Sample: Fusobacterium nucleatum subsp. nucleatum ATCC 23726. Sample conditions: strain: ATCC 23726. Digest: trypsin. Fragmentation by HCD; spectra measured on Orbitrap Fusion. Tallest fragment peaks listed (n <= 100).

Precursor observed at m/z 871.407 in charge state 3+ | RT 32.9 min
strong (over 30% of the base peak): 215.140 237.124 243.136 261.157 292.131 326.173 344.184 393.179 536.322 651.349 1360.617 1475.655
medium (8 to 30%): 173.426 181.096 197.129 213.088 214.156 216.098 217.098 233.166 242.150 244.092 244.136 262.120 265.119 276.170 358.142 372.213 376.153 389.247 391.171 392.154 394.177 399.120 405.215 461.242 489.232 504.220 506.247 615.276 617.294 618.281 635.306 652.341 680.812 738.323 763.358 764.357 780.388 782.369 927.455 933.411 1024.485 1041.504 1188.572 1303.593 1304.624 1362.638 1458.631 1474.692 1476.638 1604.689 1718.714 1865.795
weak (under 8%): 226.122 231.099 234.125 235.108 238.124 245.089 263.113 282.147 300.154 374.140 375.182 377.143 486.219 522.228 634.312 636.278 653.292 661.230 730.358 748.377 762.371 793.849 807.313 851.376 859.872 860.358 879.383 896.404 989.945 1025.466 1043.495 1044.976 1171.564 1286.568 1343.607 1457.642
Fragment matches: 261.157 = y2; 389.247 = y3; 536.322 = y4; 651.349 = y5; 326.173 = y5^2+; 780.388 = y6; 927.455 = y7; 1041.504 = y8; 1188.572 = y9; 1303.593 = y10; 1360.617 = y11; 680.812 = y11^2+; 243.136 = b2; 344.184 = b3; 635.306 = b5; 748.377 = b6; 634.312 = y5-17; 762.371 = y6-18; 763.358 = y6-17; 1024.485 = y8-17; 1171.564 = y9-17; 1286.568 = y10-17; 1343.607 = y11-17; 1457.642 = y12-17; 793.849 = y13-17^2+; 1044.976 = y17-17^2+; 489.232 = b4-18; 617.294 = b5-18; 618.281 = b5-17; 215.140 = a2; 213.088 = internal ET-18; 214.156 = internal QL-28; 216.098 = internal NE-28; 231.099 = internal ET; 234.125 = internal FN-28; 237.124 = internal TY-28; 242.150 = internal QL; 244.092 = internal NE; 262.120 = internal FN; 265.119 = internal TY; 276.170 = internal FK; 292.131 = internal YQ; 377.143 = internal DFN; 393.179 = internal TYQ; 405.215 = internal YQL
Interpretation: IETYQLFNENGDFNFEDFKNK [0.98]
Elemental formula: C119H166N28O39
Calculated monoisotopic mass: 2611.1867 Da
Share of listed intensity explained: 65%
Neutral mass: 2611.199 Da
Stretches of unproven order: I1-E2, Y4-Q5, F7-N10, N20-K21